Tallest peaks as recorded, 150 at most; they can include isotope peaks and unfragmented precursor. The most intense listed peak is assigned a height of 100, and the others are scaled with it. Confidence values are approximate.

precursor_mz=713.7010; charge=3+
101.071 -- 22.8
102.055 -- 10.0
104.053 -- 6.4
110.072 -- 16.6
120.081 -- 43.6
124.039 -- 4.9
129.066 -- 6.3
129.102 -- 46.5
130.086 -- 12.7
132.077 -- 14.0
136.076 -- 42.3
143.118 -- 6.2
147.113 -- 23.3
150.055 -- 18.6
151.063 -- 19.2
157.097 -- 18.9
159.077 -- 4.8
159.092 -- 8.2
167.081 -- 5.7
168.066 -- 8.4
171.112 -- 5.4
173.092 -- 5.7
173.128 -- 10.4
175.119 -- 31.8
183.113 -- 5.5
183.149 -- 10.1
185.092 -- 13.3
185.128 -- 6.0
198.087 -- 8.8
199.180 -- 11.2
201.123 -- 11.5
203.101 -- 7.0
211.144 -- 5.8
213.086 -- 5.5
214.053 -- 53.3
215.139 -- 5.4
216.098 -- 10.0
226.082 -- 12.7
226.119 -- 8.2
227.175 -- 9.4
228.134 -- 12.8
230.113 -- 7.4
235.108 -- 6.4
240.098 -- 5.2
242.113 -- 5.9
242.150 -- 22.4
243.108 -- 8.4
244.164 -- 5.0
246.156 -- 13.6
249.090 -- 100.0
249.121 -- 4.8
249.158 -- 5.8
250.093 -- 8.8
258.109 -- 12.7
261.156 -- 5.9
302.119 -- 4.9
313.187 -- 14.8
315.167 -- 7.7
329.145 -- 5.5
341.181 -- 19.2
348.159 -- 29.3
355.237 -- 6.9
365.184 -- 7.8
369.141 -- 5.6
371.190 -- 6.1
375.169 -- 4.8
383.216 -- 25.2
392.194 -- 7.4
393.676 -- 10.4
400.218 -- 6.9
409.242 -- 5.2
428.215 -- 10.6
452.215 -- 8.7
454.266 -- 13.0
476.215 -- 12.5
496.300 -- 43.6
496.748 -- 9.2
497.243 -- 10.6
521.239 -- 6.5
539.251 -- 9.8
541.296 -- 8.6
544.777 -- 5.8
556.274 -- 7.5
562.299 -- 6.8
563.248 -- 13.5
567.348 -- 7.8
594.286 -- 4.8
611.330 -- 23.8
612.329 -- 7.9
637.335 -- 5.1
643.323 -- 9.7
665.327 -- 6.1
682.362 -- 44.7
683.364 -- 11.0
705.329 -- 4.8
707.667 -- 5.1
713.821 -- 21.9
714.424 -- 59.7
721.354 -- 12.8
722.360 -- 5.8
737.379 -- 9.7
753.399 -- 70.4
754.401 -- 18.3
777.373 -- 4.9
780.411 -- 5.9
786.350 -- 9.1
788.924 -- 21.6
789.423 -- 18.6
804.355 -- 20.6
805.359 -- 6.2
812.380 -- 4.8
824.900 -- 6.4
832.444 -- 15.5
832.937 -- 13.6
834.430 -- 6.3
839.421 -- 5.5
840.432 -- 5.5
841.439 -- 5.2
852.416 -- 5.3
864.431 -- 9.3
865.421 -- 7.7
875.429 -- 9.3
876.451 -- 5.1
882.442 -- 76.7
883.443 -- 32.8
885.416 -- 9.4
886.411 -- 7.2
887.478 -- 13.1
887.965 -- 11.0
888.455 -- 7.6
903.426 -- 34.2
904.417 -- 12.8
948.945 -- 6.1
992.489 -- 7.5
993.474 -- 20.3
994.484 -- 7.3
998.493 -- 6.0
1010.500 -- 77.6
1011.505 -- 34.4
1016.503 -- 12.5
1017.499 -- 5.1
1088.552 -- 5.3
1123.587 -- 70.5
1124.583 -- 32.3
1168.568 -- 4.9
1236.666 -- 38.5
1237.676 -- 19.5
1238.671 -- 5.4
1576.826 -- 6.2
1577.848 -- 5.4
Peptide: TM(+15.99)VQSPSGVILQEAADIHAR
Probability correct: 99%
Chemical formula: C90H151N27O31S | Mass error: +1.0 ppm | Share of listed intensity explained: 64% | Bonds covered: 16 of 19 | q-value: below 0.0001 | Species: Mus musculus | Order not shown by the fragments: T1-M2, P6-G8
Ion assignments: imm. Q at 101.071; imm. E at 102.055; imm. M at 104.053; imm. H at 110.072; GV-CO internal at 129.102; GV internal at 157.097; y1 at 175.119; b2-CH4SO at 185.092; QS-H2O internal at 198.087; IL-CO internal at 199.180; QS internal at 216.098; IL internal at 227.175; VQ internal at 228.134; QE-CO internal at 230.113; QE-H2O internal at 240.098; PSG internal at 242.113; LQ internal at 242.150; y2 at 246.156; b2 at 249.090; b2+i at 250.093; QE internal at 258.109; VQS internal at 315.167; QEA internal at 329.145; PSGV internal at 341.181; b3 at 348.159; LQE internal at 371.190; M(+15.99)VQ internal at 375.169; y3 at 383.216; PSGVI internal at 454.266; b4 at 476.215; y4 at 496.300; y9-H2O^2 at 496.748; y9-NH3^2 at 497.243; y10^2 at 562.299; b5 at 563.248; PSGVIL internal at 567.348; y5 at 611.330; y5+i at 612.329; y6 at 682.362; y6+i at 683.364; y7 at 753.399; y7+i at 754.401; y15-NH3^2 at 780.411; b8-H2O at 786.350; y15^2 at 788.924; y15^2+i at 789.423; b8 at 804.355; b8+i at 805.359; y16^2 at 832.444; b9-CH4SO at 839.421; b9-CH4SO+i at 840.432; b9-CH4SO+2i at 841.439; y8-H2O at 864.431; y8-NH3 at 865.421; a9 at 875.429; y8 at 882.442; y8+i at 883.443; b9-H2O at 885.416; y17-NH3^2 at 887.965; b9 at 903.426; y9-H2O at 992.489; y9-NH3 at 993.474; y9-NH3+i at 994.484; b10-H2O at 998.493; y9 at 1010.500; y9+i at 1011.505; b10 at 1016.503; b10+i at 1017.499; y10 at 1123.587; y10+i at 1124.583; y11 at 1236.666; y11+i at 1237.676; y11+2i at 1238.671; y15 at 1576.826

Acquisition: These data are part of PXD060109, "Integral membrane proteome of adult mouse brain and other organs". In terms of species, the sample is from Mus musculus. Sample details: genotype: wild type; material: intestine; extract: integral membrane fraction (carbonate-extracted); time: adult. Proteins were digested with trypsin.